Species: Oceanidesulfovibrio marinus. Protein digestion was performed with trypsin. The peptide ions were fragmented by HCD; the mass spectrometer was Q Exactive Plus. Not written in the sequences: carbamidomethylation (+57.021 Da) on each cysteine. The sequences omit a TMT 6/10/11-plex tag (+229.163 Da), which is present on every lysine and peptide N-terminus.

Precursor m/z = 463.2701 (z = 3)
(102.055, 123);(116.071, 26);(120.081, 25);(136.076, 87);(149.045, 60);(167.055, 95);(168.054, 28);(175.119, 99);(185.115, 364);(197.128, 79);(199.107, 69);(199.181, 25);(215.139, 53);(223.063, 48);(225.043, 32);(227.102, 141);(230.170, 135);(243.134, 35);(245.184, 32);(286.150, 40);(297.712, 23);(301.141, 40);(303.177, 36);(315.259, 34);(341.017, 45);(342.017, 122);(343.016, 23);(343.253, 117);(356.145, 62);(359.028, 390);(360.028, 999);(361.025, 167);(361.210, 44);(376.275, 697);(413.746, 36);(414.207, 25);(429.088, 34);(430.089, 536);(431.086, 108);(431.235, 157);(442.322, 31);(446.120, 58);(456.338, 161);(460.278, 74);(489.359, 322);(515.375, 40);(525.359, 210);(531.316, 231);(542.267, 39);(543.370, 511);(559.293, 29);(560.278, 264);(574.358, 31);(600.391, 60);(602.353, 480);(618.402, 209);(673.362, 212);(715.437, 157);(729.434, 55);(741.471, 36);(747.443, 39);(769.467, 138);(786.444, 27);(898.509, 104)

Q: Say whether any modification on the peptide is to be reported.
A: No, there is none to report.

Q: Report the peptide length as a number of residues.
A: Residues: 10.

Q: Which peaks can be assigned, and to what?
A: imm(E) (102.055) | y1 (175.119) | whole tag (230.170) | y2-NH3 (286.150) | y2 (303.177) | b1 (361.210) | y3-NH3 (414.207) | y3 (431.235) | b2 (460.278) | b3 (531.316) | y4-H2O (542.267) | y4 (560.278) | a4 (574.358) | b4 (602.353) | y5 (673.362) | b5 (715.437) | y6 (786.444)

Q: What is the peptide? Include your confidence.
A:
#1 MVAAILEQQR, 0.99
Likely also present: LLSPEEIK (3+), giving y1 (376.275) | b2 (456.338) | y2 (489.359) | b3 (543.370) | y3 (618.402) | y4 (747.443) | b5 (769.467) | b6 (898.509)